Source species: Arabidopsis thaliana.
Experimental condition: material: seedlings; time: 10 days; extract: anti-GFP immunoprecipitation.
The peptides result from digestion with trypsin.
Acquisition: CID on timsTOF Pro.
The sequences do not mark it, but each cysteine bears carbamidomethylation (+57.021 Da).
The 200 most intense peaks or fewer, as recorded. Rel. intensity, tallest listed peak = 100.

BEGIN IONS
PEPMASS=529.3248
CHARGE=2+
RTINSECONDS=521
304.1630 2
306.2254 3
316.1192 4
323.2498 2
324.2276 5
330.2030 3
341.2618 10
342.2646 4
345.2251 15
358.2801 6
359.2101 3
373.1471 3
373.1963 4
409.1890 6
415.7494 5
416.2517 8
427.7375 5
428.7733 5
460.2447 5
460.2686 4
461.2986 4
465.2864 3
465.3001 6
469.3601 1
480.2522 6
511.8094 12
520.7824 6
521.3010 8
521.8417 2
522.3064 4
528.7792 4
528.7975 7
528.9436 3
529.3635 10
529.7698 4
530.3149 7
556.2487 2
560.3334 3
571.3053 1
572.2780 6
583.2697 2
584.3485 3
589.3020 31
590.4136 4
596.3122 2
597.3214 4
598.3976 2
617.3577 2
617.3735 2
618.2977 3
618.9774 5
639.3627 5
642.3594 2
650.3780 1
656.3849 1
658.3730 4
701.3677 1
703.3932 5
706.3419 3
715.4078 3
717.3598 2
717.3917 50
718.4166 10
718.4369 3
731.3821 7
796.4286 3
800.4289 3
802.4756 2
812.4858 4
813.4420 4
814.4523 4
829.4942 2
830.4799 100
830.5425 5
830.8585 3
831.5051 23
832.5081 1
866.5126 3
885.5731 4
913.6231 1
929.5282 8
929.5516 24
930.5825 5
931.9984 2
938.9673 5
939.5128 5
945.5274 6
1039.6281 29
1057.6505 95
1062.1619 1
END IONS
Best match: KVLKEDAVR
P(correct): 99%
Calculated monoisotopic mass: 1056.6291 Da; Error: +5.6 ppm; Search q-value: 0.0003; Neutral mass: 1056.635 Da
Assigned peaks:
y3: 345.2251
y4: 460.2447
y5: 589.3020
y6: 717.3917
y7: 830.4799
y7^2+: 415.7494
y8: 929.5516
y8^2+: 465.2864
b3: 341.2618
b4: 469.3601
b5: 598.3976
y5-17: 572.2780
y7-17: 813.4420
b3-18: 323.2498
b3-17: 324.2276
b8-17: 866.5126
p: 1057.6505
internal EDA: 316.1192
b3 13C: 342.2646